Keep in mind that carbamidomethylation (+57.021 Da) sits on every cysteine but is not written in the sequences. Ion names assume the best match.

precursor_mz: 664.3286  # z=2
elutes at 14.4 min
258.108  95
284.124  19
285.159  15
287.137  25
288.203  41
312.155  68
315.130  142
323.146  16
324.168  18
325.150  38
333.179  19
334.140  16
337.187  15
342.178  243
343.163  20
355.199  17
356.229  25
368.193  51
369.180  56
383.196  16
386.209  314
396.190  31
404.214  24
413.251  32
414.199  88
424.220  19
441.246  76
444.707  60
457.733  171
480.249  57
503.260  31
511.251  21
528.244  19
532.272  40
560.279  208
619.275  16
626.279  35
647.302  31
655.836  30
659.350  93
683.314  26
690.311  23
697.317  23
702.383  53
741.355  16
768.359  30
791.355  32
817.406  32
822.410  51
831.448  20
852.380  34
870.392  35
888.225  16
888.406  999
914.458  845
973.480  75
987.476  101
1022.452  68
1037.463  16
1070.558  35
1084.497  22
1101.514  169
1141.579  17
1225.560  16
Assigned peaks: 404.214 (y4) | 532.272 (y5 +Q) | 702.383 (y7 +AV) | 817.406 (y8 +D) | 914.458 (y9 +P) | 457.733 (y9^2) | 1070.558 (y11 +GV) | 1141.579 (y12 +A) | 258.108 (b3 +GEA) | 315.130 (b4 +G) | 414.199 (b5 +V) | 511.251 (b6 +P) | 626.279 (b7 +D) | 697.317 (b8 +A) | 396.190 (b5-H2O) | 1022.452 (b11-NH3) | 287.137 (a4) | 284.124 (int(PDA)) | 312.155 (int(VPD)) | 343.163 (int(VQD)) | 369.180 (int(GVPD)) | 383.196 (int(VPDA))
Rank 1: GEAGVPDAVQDAAK - 99%
Modifications: none; Formula: C55H90N16O22; Share of listed intensity explained: 38%; Cleavages seen: 9 of 13; Source protein: Amine oxidase domain-containing protein (MXAN_1943, Q1DAZ2); Location: 269-282; Neutral mass: 1326.643 Da; Residues whose order the peaks leave open: G1-E2, D11-K14

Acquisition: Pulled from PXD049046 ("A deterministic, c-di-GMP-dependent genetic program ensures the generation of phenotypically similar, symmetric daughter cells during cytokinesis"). Sample origin: Myxococcus xanthus. Sample details: material: cells; treatment: biotin 100 µM and cephalexin 35 µg/ml; time: 4 h; medium: 1% CTT liquid medium; extract: streptavidin enrichment of biotinylated proteins, on-bead tryptic digest. Proteolytic enzyme: trypsin. Instrument = Orbitrap Exploris 480; fragmentation = HCD.